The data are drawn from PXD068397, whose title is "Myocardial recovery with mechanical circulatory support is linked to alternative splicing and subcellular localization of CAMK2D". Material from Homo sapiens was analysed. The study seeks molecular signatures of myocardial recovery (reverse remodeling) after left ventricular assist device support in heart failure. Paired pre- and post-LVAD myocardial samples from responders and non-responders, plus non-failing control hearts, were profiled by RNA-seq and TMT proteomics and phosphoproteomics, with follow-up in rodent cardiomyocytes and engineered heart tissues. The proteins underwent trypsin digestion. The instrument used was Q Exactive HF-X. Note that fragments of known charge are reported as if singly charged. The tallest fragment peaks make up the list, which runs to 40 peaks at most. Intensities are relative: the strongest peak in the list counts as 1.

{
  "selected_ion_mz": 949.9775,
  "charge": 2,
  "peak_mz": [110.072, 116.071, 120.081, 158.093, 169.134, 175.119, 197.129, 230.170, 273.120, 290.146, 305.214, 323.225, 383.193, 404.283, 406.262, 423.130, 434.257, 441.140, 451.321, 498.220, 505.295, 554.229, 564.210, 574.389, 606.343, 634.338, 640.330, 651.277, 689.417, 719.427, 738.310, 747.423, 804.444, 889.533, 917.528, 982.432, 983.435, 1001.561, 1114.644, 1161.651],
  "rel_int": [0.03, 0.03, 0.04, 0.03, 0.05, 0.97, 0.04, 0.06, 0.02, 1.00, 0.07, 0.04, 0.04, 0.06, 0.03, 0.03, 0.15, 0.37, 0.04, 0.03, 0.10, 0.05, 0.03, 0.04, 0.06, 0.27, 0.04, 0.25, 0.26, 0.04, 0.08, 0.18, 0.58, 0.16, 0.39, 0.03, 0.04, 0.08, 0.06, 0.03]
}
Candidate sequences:
1. (tmtpro)-EAELGLPFSPLC(triox)DR, probable, 90%
Chemical formula: C76[13C]7H132N18[15N]2O28S
Error: -0.6 ppm
Share of listed intensity explained: 84%
Observed mass: 1897.940 Da
Order not shown by the fragments: P7-F8
Labelled peaks: [(120.081, "F immonium"), (158.093, "y1-17"), (175.119, "y1"), (273.120, "y2-17"), (290.146, "y2"), (305.214, "whole tag"), (406.262, "a1"), (423.130, "y3-18"), (434.257, "b1"), (441.140, "y3"), (505.295, "b2"), (554.229, "y4"), (606.343, "a3"), (634.338, "b3"), (651.277, "y5"), (719.427, "a4"), (738.310, "y6"), (747.423, "b4"), (804.444, "b5"), (889.533, "a6"), (917.528, "b6"), (982.432, "y8"), (1161.651, "b8")]